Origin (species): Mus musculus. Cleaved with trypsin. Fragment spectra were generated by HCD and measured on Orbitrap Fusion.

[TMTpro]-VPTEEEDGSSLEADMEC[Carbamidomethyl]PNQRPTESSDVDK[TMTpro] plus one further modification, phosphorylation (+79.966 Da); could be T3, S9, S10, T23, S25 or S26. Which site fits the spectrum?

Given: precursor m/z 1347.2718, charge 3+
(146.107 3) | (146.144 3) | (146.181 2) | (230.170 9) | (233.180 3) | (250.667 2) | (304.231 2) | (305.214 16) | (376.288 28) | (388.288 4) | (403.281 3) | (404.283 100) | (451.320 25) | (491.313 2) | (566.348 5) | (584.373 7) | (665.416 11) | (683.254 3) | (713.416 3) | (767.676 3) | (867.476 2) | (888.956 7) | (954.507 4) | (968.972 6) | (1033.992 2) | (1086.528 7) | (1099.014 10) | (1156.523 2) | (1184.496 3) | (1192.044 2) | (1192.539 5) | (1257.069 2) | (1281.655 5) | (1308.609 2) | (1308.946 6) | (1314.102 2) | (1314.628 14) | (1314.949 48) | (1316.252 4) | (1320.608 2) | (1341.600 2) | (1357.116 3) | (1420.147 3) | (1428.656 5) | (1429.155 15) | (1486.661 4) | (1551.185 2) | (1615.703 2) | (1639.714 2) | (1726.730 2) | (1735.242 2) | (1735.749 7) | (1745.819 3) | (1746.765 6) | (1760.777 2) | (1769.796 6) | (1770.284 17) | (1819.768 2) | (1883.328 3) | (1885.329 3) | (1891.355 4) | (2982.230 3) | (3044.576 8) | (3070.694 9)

The site turns out to be T3: [TMTpro]-VPT[Phospho]EEEDGSSLEADMEC[Carbamidomethyl]PNQRPTESSDVDK[TMTpro]. It is T3, and not S9, that fits b7 at 1184.496 and y23++ at 1428.656. Placement on T3 fits b7 at 1184.496 and y23++ at 1428.656; placement on S10 does not. The fragment evidence, y13++ at 888.956, y14++ at 968.972 and y16++ at 1099.014, agrees with T3 but not with T23.

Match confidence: confident, 99%
Peak labels:
451.320 y1
566.348 y2
665.416 y3
867.476 y5
954.507 y6
1281.655 y9
888.956 y13++
968.972 y14++
1099.014 y16++
1156.523 y17++
1192.044 y18++
1428.656 y23++
404.283 b1
1184.496 b7
1420.147 y23-NH3++
584.373 b3-H3PO4
713.416 b4-H3PO4
1086.528 b7-H3PO4
1639.714 b12-H2O
1745.819 b14-H3PO4
376.288 a1
1341.600 parent-NH3+++
305.214 whole tag
1192.539 y18++ isotope
1429.155 y23++ isotope